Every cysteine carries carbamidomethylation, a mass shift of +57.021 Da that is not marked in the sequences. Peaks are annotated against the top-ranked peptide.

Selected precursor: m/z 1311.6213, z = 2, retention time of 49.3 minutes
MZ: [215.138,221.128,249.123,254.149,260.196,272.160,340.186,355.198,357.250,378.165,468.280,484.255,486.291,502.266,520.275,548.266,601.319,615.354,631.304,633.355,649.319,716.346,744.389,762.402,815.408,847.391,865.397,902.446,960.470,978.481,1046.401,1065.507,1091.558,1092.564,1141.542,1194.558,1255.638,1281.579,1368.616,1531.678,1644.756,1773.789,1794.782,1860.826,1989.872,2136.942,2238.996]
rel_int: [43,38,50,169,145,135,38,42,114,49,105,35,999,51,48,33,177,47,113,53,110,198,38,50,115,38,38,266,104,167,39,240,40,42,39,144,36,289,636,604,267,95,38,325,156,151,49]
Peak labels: 260.20 (y2 +LK); 601.32 (y5 +DPE); 716.35 (y6 +D); 815.41 (y7 +V); 902.45 (y8 +S); 1065.51 (y9 +Y); 1194.56 (y10 +E); 1281.58 (y11 +S); 1368.62 (y12 +S); 1531.68 (y13 +Y); 1644.76 (y14 +L); 1773.79 (y15 +E); 1860.83 (y16 +S); 1989.87 (y17 +E); 215.14 (b2 +IT); 272.16 (b3 +G); 486.29 (b5 +LT); 633.36 (b6 +F); 762.40 (b7 +E); 978.48 (b9 +SE); 1091.56 (b10 +L); 2136.94 (b19); 254.15 (b3-H2O); 468.28 (b5-H2O); 615.35 (b6-H2O); 744.39 (b7-H2O); 960.47 (b9-H2O); 221.13 (TF-CO internal); 249.12 (TF internal); 340.19 (PEL internal); 378.17 (TFE internal); 1092.56 (b10 M+1)
Putative IDs:
1. ITGLTFESELYSSEYSVDDPELK - 99%
Modified residues: none | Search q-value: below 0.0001 | Source protein: Peptidase M24 domain-containing protein (NEZAVI_LOCUS12516, A0A9P0HM83) | Precursor neutral mass: 2621.228 Da

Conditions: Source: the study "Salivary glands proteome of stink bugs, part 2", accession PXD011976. Origin (species): Nezara viridula. Digestion of the proteins employed trypsin. The spectra were recorded on Q Exactive Plus.